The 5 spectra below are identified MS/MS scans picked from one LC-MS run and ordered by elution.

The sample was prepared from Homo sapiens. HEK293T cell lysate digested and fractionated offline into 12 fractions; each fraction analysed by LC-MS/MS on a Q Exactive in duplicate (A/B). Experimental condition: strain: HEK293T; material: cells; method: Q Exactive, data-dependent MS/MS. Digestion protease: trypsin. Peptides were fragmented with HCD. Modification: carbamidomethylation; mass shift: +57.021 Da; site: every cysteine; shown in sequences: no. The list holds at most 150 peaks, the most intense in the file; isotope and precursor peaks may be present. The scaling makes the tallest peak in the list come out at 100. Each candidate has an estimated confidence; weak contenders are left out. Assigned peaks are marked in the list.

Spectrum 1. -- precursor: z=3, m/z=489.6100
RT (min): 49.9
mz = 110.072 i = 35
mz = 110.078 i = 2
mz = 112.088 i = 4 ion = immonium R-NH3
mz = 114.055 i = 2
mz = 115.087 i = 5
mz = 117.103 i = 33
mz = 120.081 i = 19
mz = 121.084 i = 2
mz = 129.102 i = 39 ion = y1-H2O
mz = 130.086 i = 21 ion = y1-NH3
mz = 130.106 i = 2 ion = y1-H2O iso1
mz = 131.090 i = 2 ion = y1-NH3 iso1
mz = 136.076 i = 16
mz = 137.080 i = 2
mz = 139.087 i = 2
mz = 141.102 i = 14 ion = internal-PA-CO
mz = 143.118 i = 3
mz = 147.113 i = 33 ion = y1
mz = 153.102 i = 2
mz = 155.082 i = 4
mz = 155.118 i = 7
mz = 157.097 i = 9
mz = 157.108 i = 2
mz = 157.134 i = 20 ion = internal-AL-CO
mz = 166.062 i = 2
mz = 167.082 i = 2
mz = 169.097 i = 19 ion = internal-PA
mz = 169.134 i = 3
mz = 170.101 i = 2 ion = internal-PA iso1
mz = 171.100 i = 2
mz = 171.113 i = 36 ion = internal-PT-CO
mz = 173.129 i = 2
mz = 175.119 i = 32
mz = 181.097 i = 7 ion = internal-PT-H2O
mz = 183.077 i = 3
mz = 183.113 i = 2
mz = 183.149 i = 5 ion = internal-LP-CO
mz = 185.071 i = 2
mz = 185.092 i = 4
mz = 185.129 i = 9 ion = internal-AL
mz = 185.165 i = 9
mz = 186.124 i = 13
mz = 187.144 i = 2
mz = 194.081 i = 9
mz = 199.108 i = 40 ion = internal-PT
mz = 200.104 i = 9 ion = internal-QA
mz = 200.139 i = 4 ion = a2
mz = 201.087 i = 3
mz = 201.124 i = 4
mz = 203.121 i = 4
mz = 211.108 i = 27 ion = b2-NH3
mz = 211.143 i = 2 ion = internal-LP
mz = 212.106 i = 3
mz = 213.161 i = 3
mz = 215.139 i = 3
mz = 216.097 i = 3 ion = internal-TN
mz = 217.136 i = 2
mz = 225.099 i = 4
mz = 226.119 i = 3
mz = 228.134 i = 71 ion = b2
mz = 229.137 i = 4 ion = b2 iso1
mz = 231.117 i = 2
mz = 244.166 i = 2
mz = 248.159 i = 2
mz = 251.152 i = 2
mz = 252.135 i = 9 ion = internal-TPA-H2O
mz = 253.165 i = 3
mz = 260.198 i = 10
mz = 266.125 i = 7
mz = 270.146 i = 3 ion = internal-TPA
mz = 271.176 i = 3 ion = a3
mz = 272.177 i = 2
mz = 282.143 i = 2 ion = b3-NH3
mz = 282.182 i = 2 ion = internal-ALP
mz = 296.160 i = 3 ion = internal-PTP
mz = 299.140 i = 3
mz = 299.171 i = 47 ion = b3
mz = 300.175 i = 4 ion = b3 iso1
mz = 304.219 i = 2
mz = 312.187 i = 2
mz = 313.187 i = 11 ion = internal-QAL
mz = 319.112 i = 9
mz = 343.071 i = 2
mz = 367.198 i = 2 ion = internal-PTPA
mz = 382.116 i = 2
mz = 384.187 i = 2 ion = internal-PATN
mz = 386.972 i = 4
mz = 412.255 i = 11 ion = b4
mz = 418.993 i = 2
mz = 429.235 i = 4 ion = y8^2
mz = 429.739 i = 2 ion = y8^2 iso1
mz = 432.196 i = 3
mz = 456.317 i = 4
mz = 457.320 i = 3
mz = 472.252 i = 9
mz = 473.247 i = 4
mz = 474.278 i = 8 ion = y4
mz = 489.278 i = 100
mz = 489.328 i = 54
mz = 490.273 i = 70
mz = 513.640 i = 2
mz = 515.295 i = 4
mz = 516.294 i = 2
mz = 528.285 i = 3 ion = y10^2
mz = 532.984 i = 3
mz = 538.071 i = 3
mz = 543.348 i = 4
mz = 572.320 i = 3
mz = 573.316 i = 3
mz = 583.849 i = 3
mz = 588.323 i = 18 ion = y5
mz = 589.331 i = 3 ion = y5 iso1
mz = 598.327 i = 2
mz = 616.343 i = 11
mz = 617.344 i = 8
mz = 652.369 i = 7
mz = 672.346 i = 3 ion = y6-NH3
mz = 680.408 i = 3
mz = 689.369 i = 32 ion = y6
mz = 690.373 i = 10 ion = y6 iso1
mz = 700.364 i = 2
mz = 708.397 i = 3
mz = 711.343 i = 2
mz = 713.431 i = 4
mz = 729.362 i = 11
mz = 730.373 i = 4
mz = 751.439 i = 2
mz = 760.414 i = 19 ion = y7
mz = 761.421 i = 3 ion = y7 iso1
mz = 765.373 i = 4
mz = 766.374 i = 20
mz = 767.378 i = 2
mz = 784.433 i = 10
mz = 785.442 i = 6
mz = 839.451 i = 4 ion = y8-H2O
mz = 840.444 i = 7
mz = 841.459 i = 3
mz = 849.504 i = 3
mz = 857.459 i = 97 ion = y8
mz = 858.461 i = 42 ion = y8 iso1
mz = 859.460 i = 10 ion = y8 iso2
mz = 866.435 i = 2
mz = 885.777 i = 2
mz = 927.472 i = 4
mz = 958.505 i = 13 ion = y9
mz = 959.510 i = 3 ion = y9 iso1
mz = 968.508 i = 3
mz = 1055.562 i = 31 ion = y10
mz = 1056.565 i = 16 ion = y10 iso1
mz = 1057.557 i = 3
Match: VQALPTPATNGNRK
Estimated confidence: high, 99%
Other contenders: n/a
Mods: none
Calculated mass: 1465.8001 Da
Mass error: +5.5 ppm
Intensity explained: 52%
Precursor neutral mass: 1465.808 Da
Residues the ladder does not order: V1-Q2, G11-R13

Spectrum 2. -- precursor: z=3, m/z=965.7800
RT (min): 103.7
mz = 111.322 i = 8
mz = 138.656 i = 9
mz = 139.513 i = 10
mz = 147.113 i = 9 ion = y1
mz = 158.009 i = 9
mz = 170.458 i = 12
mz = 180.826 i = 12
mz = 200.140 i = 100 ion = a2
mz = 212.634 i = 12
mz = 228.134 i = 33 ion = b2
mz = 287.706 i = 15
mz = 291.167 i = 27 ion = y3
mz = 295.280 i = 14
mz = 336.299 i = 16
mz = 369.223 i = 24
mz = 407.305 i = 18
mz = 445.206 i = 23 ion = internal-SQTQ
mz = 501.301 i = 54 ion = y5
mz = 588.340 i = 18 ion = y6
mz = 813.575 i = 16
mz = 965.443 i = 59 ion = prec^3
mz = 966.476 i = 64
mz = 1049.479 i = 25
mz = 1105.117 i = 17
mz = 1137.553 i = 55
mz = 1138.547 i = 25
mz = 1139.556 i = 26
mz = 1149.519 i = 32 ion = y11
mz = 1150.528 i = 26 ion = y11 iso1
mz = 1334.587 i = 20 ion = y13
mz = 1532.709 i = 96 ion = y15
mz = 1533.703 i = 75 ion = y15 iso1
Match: NITTGASAASQTQMPTGQTGNCESPLGSK at M+1
Estimated confidence: fairly high, 85%
Other contenders: n/a
Mods: only the fixed ones
Calculated mass: 2893.3182 Da
Intensity explained: 60%
Precursor neutral mass: 2894.318 Da (M+1 peak)
Residues the ladder does not order: N1-I2, T3-M14, P15-T16, G17-Q18, T19-E23, P25-L26, G27-S28

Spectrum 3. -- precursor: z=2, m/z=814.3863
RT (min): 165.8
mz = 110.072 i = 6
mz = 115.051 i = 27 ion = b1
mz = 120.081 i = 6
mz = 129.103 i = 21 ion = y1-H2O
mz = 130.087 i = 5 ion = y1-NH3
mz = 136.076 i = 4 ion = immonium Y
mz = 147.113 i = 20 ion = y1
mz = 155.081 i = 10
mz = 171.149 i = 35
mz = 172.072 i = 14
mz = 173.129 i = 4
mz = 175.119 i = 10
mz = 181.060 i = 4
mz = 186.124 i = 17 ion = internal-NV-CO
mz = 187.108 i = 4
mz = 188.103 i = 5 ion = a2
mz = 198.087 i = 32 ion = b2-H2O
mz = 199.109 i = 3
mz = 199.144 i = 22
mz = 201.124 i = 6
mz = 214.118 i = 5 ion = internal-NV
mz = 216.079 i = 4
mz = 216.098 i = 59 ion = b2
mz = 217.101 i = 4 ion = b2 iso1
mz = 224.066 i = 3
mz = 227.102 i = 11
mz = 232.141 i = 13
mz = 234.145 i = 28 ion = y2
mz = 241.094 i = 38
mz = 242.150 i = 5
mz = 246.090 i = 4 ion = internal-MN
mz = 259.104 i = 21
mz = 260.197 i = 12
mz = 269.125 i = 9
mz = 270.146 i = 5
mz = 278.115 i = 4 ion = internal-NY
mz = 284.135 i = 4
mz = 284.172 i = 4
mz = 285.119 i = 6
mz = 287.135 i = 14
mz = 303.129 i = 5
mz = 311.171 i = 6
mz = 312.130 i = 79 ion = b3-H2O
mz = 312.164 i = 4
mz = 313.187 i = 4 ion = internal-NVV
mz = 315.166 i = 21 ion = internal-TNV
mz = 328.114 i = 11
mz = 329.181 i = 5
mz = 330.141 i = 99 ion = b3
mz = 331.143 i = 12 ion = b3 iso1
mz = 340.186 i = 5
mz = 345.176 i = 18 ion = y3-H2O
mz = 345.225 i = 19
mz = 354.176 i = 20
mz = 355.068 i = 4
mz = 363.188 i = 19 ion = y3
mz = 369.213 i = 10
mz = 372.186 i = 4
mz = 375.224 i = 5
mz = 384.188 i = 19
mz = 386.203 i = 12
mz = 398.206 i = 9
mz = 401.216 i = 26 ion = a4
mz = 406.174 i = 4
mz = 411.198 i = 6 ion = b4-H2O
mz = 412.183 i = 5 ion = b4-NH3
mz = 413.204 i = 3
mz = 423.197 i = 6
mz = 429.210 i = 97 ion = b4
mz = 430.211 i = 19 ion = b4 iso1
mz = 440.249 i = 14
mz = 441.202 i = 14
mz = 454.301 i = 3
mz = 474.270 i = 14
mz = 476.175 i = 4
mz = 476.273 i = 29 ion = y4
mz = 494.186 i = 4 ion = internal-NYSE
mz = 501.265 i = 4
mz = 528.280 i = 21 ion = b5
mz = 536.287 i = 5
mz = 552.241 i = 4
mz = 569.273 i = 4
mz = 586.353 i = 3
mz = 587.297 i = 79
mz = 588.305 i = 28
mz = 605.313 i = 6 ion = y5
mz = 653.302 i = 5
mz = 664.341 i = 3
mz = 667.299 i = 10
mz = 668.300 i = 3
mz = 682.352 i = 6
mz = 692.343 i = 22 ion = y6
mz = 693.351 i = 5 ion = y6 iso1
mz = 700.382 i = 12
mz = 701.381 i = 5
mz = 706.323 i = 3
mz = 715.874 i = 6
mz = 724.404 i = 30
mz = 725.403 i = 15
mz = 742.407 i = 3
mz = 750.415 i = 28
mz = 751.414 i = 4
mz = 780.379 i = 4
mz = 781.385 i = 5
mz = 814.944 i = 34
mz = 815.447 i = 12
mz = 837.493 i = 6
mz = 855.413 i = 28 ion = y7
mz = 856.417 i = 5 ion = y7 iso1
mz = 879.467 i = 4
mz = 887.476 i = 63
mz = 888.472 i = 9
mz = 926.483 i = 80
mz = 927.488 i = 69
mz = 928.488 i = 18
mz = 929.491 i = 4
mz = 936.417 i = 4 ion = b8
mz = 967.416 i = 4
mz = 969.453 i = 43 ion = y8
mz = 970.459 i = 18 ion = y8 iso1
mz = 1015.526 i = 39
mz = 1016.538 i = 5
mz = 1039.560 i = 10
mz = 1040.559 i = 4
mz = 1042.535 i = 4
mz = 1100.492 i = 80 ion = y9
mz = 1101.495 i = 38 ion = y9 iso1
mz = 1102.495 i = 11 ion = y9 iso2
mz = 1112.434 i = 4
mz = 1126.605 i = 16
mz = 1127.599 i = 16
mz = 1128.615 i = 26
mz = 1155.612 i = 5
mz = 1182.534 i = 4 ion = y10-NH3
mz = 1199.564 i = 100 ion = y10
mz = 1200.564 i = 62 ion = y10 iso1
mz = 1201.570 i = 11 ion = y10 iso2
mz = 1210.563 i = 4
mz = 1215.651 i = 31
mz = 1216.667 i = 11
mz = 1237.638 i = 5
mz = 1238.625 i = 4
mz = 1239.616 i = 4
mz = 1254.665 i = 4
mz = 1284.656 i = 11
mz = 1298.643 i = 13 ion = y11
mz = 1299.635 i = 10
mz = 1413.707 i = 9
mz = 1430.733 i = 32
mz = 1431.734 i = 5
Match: [+43.0058]-ATNVVMNYSEIESK
Estimated confidence: high, 99%
Other contenders: n/a
Mods: carbamylation on the N-terminus
Calculated mass: 1626.7559 Da
Mass error: +1.3 ppm
Intensity explained: 47%
Precursor neutral mass: 1626.758 Da
Residues the ladder does not order: none
Probably mixed in: VVSQSLQHYLELGR [z=2] - y1 175.119, b2 199.144, y2 232.141, y3 345.225, y4 474.270, b5 501.265, b7 742.407, y6 750.415, b8 879.467, y7 887.476, y8 1015.526, b9 1042.535, y9 1128.615, b10 1155.612, y10 1215.651, b11 1284.656, y12 1430.733

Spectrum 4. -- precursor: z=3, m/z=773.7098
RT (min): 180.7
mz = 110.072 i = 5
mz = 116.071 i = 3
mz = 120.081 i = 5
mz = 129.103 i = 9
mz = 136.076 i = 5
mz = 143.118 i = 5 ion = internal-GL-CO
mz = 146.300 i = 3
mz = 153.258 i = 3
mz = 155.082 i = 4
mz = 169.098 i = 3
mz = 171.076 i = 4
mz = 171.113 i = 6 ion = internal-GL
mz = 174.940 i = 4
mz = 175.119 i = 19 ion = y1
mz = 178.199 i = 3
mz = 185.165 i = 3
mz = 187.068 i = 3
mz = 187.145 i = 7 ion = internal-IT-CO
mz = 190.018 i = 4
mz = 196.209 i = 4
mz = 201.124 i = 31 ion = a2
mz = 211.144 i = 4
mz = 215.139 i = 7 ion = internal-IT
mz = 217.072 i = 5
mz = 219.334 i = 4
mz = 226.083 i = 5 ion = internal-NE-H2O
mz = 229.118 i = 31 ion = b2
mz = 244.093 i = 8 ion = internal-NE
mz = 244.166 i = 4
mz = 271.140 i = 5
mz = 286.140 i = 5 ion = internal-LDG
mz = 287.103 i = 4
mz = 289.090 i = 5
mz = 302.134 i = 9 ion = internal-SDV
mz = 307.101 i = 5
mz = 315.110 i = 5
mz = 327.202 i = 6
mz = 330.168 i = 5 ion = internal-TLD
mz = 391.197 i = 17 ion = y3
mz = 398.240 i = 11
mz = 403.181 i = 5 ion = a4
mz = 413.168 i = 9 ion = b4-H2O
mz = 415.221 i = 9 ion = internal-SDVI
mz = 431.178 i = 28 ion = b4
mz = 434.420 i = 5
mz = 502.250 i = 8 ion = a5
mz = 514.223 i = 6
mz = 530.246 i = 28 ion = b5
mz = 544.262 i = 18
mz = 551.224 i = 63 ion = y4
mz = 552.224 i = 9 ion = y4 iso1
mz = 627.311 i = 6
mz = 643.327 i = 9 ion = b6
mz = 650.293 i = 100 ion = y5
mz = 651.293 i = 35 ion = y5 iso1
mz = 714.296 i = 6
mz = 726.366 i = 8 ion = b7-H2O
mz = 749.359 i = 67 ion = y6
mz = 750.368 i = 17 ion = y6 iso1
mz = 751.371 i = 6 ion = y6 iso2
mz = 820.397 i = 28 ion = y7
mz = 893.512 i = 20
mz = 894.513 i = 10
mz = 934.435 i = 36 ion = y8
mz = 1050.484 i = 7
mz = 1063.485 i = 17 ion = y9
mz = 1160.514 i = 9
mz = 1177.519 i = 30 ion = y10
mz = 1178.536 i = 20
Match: VESDVITLDGLNENAVVCSER
Estimated confidence: high, 99%
Other contenders: n/a
Mods: only the fixed ones
Calculated mass: 2318.1060 Da
Mass error: +0.7 ppm
Intensity explained: 75%
Precursor neutral mass: 2318.108 Da
Residues the ladder does not order: V1-E2, S3-D4, T7-L11, S19-E20

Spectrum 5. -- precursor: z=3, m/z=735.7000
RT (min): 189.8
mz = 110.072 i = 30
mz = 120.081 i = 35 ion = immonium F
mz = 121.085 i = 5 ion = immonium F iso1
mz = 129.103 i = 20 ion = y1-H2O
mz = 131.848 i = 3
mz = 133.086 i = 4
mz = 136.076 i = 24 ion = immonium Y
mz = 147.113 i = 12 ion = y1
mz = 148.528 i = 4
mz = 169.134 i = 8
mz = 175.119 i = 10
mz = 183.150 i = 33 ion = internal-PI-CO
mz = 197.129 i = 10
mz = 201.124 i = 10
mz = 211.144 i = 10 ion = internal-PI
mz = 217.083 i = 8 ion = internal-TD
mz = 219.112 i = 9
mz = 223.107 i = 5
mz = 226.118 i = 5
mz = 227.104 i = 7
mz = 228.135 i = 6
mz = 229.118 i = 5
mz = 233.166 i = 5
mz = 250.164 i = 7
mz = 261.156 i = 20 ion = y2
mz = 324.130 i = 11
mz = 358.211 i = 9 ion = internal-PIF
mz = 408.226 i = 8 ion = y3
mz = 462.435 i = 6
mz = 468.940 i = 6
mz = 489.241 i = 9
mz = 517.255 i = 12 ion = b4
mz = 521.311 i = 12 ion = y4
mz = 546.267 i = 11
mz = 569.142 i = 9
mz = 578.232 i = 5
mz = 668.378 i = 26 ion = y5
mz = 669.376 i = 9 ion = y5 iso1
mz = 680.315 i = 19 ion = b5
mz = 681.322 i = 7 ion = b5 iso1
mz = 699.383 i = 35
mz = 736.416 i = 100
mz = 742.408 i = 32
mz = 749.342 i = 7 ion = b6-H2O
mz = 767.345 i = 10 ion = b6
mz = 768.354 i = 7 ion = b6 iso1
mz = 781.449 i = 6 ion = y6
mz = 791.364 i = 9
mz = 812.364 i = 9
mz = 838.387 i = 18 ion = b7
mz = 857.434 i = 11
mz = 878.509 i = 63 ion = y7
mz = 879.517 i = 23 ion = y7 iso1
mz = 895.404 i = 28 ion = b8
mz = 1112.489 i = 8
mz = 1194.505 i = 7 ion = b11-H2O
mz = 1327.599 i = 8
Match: RVCTYSAGTDTNPIFLFNK at M+1
Estimated confidence: fairly high, 90%
Other contenders: n/a
Mods: only the fixed ones
Calculated mass: 2203.0732 Da
Intensity explained: 53%
Precursor neutral mass: 2204.078 Da (M+1 peak)
Residues the ladder does not order: R1-T4, T9-N12